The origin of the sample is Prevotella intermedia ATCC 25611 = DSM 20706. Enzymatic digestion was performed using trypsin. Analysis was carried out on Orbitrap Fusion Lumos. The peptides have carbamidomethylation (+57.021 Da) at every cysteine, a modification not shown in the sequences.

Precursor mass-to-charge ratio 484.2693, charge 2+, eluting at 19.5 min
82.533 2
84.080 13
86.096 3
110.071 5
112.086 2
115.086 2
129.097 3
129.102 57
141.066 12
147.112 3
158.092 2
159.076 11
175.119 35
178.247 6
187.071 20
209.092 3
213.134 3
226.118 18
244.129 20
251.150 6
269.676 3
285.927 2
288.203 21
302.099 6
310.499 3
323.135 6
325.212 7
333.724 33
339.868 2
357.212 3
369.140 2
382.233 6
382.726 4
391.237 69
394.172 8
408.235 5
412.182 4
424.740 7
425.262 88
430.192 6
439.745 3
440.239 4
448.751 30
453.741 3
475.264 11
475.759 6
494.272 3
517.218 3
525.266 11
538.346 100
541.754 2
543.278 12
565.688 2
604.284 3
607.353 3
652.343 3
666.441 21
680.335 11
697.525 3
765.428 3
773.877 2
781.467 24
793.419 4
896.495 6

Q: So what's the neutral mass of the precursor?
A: Subtract 1.00728 from the m/z and multiply the result by 2: 966.524 Da.

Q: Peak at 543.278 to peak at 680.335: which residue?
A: For a gap of 137.057, the match is histidine (H), with residue mass 137.059.

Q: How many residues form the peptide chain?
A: Number of residues: 8.

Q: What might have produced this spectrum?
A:
1. ADDKLHIR | 99%

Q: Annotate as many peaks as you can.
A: 175.119 = y1 +R | 288.203 = y2 +I | 425.262 = y3 +H | 538.346 = y4 +L | 269.676 = y4²⁺ | 666.441 = y5 +K | 333.724 = y5²⁺ | 781.467 = y6 +D | 391.237 = y6²⁺ | 896.495 = y7 +D | 448.751 = y7²⁺ | 187.071 = b2 +AD | 302.099 = b3 +D | 430.192 = b4 +K | 543.278 = b5 +L | 680.335 = b6 +H | 793.419 = b7 +I | 158.092 = y1-NH3 | 408.235 = y3-NH3 | 325.212 = y5-NH3²⁺ | 382.233 = y6-H2O²⁺ | 382.726 = y6-NH3²⁺ | 439.745 = y7-H2O²⁺ | 440.239 = y7-NH3²⁺ | 412.182 = b4-H2O | 525.266 = b5-H2O | 159.076 = a2 | 652.343 = a6 | 765.428 = a7 | 475.264 = precursor-H2O²⁺ | 475.759 = precursor-NH3²⁺ | 244.129 = internal DK | 251.150 = internal LH | 357.212 = internal DKL | 494.272 = internal DKLH | 84.080 = imm. K-NH3 | 86.096 = imm. L/I | 110.071 = imm. H | 112.086 = imm. R-NH3

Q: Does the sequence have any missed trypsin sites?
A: 1 found, after K4.

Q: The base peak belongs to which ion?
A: Assignment for m/z 538.346: y4, i.e. the last 4 residues (LHIR), charge 1+.

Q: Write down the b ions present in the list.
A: b2, b3, b4, b5, b6 and b7.